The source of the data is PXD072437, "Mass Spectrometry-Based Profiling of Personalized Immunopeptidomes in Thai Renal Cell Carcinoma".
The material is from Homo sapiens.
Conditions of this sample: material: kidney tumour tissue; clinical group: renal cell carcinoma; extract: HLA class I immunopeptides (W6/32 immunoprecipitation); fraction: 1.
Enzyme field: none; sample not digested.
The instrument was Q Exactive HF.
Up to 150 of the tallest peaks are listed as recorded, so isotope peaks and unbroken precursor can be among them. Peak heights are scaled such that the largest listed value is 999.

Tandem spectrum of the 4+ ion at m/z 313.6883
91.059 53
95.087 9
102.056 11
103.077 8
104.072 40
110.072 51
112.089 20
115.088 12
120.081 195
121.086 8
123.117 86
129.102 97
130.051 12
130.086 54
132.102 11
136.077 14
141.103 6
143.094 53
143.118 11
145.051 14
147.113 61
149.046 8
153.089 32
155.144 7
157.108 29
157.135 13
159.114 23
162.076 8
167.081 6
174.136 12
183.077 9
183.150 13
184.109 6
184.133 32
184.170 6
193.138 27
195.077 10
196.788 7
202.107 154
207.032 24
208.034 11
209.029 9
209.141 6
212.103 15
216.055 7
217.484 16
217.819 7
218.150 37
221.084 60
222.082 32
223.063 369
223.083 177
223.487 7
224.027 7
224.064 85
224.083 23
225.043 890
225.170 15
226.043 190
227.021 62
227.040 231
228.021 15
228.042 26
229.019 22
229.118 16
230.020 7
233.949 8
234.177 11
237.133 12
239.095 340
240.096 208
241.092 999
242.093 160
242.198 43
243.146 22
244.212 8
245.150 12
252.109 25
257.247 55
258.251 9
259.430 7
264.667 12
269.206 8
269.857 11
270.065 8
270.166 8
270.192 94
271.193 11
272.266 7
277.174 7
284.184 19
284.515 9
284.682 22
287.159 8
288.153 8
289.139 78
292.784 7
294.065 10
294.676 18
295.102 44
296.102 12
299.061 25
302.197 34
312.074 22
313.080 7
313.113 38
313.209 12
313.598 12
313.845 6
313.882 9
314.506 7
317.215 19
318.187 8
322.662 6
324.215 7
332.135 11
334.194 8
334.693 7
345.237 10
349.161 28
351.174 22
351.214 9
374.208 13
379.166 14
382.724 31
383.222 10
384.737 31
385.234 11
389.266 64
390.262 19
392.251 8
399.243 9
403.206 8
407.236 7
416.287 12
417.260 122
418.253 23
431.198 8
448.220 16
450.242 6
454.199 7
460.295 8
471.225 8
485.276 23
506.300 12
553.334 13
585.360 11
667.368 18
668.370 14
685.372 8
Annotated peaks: 110.072 imm. H; 120.081 imm. F; 121.086 imm. F M+1; 129.102 y1-H2O; 130.086 y1-NH3; 147.113 y1; 159.114 y3(2+); 218.150 y2; 242.198 a2; 270.192 b2; 271.193 b2 M+1; 277.174 y5(2+); 317.215 y3; 334.194 y6(2+); 334.693 y6(2+) M+1; 374.208 y7-NH3(2+); 382.724 y7(2+); 383.222 y7(2+) M+1; 389.266 a3; 416.287 y4; 417.260 b3
Shortlist:
1. RIFAPNHVVAK (highly likely)
Modifications: none
Cleavages seen: 9 of 10
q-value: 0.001
From protein: Large ribosomal subunit protein eL20 (RPL18A, Q02543)
Residues: 31-41
Neutral mass: 1250.724 Da